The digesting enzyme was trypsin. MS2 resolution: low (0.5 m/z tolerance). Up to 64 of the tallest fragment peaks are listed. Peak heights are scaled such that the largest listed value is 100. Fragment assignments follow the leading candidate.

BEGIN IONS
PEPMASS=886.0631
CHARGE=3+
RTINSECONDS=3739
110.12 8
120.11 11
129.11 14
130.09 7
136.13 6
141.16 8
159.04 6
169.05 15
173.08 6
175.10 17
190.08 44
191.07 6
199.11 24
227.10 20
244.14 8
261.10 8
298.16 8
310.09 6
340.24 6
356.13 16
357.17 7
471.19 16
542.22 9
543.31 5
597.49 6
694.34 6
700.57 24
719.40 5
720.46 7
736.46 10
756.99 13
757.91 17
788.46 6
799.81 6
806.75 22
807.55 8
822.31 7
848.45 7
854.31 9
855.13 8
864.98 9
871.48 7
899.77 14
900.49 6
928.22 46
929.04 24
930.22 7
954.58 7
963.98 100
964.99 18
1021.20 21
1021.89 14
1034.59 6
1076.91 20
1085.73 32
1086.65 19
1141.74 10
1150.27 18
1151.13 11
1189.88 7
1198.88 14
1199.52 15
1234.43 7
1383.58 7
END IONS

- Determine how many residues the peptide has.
  The peptide has 24 residues.

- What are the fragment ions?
  y1 +R at 175.10, y6 at 736.46, y12(2+) at 700.57, y13(2+) +L at 756.99, y14(2+) +V at 806.75, y16(2+) +GE at 899.77, y17(2+) +G at 928.22, y19(2+) +DA at 1021.20, y20(2+) +E at 1085.73, y21(2+) +E at 1150.27, y23(2+) +AP at 1234.43, b1 +(ac)-M(ox) at 190.08, b2 +A at 261.10, y6-NH3 at 719.40, y7-NH3 at 848.45, y8-NH3 at 1034.59, y18-H2O(2+) at 954.58, b3-H2O at 340.24, y22(2+) or y9 at 1198.88, imm. F at 120.11, imm. Y at 136.13, imm. W at 159.04

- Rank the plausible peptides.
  {"(ac)-M(ox)APEEDAGGEVLGGSFWEAGNYRR": "99%"}

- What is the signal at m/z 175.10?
  The ion y1 accounts for m/z 175.10: the last residue (R), charge 1+.

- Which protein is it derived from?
  Protein kinase C and casein kinase II substrate protein 3 (Pacsin3, Q99JB8), residues 1 to 24.